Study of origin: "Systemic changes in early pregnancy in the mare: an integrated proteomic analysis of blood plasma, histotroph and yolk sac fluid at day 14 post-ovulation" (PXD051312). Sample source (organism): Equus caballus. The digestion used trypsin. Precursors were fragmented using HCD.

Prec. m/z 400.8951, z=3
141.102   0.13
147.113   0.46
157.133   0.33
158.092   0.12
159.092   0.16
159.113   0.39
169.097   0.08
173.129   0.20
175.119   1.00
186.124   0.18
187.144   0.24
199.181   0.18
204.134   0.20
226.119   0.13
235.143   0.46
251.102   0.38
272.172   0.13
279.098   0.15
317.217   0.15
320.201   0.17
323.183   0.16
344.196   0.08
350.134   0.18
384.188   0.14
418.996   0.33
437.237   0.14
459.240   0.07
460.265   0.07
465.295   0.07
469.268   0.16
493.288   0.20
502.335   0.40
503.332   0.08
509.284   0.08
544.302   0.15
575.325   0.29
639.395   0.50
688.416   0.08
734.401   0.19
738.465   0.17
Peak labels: y1 147.113, y3 317.217, y3^2 159.113, y5 502.335, y6 639.395, y6^2 320.201, y7 738.465, y10^2 544.302, a2 157.133, HGK internal 323.183, ADY internal 350.134
Assignment: LADYVHGKGLK
Match confidence: 98%
Calculated monoisotopic mass: 1199.6663 Da; Matched intensity: 35%; Cleavages seen: 6 of 10; Precursor neutral mass: 1199.663 Da; Order not shown by the fragments: A2-Y4, G7-K8, G9-L10